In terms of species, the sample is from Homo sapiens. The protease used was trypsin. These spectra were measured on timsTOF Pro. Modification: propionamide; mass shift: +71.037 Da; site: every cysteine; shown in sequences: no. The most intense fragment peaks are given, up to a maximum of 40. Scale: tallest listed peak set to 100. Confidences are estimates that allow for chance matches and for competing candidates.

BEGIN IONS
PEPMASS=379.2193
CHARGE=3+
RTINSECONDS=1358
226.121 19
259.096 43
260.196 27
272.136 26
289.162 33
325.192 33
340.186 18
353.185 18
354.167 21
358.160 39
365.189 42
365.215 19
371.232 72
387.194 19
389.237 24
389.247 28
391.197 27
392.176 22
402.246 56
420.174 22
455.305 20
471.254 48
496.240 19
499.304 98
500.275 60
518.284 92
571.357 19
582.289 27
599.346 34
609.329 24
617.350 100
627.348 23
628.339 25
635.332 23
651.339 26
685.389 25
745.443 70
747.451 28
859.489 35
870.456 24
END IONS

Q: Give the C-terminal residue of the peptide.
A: Lysine [K].

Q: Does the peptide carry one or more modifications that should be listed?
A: The answer is no.

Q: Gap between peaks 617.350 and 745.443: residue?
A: Observed 128.093, residue mass 128.095, matched to lysine (K).

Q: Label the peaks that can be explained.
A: y(2) +LK = 260.20, y(3) +E = 389.24, y(4) +E = 518.28, y(5) +V = 617.35, y(6) +K = 745.44, y(7) +N = 859.49, b(3) +YIN = 391.20, y(3)-H2O = 371.23, y(4)-H2O = 500.28, y(5)-H2O = 599.35, internal VEE = 358.16, internal NKVE = 471.25

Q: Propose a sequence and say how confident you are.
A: YINKVEELK
Confidence: 0.99
Not ruled out: nothing close

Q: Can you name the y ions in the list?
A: y2, y3, y4, y5, y6 and y7.